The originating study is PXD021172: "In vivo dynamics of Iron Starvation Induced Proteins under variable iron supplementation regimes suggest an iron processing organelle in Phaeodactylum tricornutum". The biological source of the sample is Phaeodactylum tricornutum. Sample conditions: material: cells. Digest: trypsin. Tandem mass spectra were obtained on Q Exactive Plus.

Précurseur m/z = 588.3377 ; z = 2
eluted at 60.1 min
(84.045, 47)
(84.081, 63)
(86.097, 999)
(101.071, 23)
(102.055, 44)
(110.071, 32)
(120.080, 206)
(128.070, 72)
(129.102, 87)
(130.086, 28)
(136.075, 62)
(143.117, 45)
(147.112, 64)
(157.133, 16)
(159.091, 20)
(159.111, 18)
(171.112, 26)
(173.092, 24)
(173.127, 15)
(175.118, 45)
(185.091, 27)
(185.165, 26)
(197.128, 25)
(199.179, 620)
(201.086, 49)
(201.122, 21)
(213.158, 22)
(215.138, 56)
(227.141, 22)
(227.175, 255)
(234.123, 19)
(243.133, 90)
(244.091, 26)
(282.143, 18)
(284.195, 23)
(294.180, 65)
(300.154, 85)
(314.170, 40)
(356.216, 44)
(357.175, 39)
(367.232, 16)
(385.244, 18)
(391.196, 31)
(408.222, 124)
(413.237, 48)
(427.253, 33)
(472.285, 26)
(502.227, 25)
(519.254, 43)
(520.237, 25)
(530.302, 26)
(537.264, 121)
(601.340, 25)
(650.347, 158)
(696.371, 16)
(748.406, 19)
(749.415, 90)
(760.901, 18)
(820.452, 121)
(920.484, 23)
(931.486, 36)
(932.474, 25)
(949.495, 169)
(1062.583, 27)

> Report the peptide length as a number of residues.
Its length is 11 residues.

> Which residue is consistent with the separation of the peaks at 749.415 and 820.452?
The two peaks differ by 71.037; this matches alanine (A), residue mass 71.037.

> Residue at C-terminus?
Lysine, symbol K.

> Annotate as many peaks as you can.
147.112: y1 +K, 749.415: y7, 820.452: y8 +A, 949.495: y9 +E, 1062.583: y10 +L, 227.175: b2 +LL, 356.216: b3 +E, 427.253: b4 +A, 129.102: y1-H2O, 130.086: y1-NH3, 931.486: y9-H2O, 932.474: y9-NH3, 199.179: a2, 143.117: LG-CO internal, 171.112: LG internal, 173.092: EA-CO internal, 201.086: EA internal, 215.138: LE-CO internal, 243.133: LE internal, 314.170: LEA internal, 84.045: immonium E-H2O, 84.081: immonium K-NH3, 86.097: immonium L/I, 102.055: immonium E, 120.080: immonium F

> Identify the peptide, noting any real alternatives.
LLEAPLGSFTK (very strong)

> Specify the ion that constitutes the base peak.
Assignment for m/z 86.097: immonium L/I, i.e. the immonium ion of leucine or isoleucine.

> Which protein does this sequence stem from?
Pentatricopeptide repeat-containing protein (PHATRDRAFT_47986, B7G5L0), residues 80 to 90.

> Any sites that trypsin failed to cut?
No missed sites.

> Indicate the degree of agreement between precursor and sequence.
+0.9 ppm, based on a calculated m/z of 588.3372.